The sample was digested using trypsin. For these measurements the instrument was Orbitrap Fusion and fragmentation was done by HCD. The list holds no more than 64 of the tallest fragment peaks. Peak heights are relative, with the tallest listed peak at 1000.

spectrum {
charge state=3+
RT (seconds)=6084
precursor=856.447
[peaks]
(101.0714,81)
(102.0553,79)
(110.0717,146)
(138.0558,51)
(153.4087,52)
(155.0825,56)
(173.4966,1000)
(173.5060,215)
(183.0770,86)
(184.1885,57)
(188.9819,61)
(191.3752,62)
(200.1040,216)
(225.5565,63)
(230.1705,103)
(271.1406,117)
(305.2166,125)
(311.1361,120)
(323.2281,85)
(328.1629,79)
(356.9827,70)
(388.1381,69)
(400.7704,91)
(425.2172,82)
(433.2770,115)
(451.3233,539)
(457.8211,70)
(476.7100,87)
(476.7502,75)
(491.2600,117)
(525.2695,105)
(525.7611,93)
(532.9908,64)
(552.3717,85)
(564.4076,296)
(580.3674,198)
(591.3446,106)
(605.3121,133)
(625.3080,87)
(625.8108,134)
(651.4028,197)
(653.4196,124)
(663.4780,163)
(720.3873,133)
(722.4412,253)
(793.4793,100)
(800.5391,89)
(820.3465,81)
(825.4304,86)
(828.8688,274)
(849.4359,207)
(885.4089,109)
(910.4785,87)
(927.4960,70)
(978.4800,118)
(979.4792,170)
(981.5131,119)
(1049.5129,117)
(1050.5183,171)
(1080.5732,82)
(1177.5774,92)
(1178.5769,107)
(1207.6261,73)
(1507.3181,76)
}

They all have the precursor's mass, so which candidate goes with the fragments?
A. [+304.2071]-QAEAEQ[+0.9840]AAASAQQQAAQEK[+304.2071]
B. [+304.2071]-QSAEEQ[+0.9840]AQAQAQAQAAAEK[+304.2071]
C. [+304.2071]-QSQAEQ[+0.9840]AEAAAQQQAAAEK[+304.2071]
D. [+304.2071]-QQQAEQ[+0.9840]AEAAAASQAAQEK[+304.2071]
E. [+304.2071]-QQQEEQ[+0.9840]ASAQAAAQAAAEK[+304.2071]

B

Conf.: 99%
Marked peaks:
- 451.32: y(1)
- 722.44: y(4)
- 849.44: b(5)
- 580.37: y(2)
- 651.40: y(3)
- 720.39: b(4)
- 305.22: cleaved tag
- 978.48: b(6)
- 271.14: int AQA
- 1049.51: b(7)
- 433.28: b(1)
- 1178.58: b(8) iso1
- 591.34: b(3)
- 793.48: y(5)
- 1177.58: b(8)
- 101.07: Imm-Q
- 328.16: int QAQ
- 102.06: Imm-E
- 388.14: int EEQ[+0.9840]